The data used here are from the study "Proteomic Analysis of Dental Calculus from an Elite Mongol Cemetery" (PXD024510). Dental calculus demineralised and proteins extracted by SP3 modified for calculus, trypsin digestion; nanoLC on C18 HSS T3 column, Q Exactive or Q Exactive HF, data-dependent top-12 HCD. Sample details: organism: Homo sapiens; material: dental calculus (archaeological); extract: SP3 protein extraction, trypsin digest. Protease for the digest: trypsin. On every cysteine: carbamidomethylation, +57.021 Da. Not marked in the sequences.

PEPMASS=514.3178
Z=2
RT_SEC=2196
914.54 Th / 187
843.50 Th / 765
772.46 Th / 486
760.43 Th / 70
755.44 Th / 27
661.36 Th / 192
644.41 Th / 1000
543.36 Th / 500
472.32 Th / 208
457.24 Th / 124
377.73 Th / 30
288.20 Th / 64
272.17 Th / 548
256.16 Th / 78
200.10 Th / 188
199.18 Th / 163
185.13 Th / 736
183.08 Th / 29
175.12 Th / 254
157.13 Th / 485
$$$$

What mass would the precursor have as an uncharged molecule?
Evaluating 2 × (m/z − 1.00728) gives 1026.621 Da.

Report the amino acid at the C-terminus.
R, arginine.

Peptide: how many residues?
10 residues in total.

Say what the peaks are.
a(2) 157.13; y(1) 175.12; b(2) 185.13; int AQ 200.10; b(3) 256.16; y(2) 288.20; y(7)-18^2+ 377.73; y(4) 472.32; y(5) 543.36; y(6) 644.41; y(7)-17 755.44; y(7) 772.46; y(8) 843.50; y(9) 914.54

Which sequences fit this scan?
{"LAAQTAALLR": "confident, 99%"}

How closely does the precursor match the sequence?
The computed m/z is 514.3166; the error is therefore +2.4 ppm.